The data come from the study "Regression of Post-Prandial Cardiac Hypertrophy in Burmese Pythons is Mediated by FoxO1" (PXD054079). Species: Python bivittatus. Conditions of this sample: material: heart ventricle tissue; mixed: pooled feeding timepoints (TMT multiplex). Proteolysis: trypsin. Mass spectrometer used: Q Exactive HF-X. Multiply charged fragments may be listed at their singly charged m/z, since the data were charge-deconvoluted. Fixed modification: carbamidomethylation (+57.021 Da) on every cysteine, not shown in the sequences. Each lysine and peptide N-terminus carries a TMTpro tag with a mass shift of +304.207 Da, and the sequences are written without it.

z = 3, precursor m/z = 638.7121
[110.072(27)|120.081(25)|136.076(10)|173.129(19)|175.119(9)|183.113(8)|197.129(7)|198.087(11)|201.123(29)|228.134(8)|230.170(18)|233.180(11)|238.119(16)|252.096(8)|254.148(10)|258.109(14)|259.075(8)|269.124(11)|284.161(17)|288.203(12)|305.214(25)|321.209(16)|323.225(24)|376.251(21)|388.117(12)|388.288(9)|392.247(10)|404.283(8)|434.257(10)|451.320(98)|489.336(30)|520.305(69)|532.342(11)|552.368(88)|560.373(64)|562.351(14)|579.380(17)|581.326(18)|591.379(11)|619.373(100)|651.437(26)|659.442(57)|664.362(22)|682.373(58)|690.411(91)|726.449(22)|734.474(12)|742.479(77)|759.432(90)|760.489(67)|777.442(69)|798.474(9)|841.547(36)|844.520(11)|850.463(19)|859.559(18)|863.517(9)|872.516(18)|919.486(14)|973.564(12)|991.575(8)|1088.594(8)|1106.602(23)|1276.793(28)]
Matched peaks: 451.320 is y1 +K | 552.368 is y2 +T | 651.437 is y3 +V | 798.474 is y4 +M(+15.99) | 376.251 is b1 +A | 489.336 is b2 +I | 560.373 is b3 +A | 659.442 is b4 +V | 760.489 is b5 +T | 859.559 is b6 +V | 734.474 is y4-CH4SO | 863.517 is y5-CH4SO | 991.575 is y6-CH4SO | 742.479 is b5-H2O | 841.547 is b6-H2O | 305.214 is cleaved tag
Match: AIAVTVQEM(+15.99)VTK
Confidence: 99%
Calculated monoisotopic mass: 1913.1153 Da; Precursor mass error: -0.4 ppm; Protein's organism: Python bivittatus; Measured neutral mass: 1913.114 Da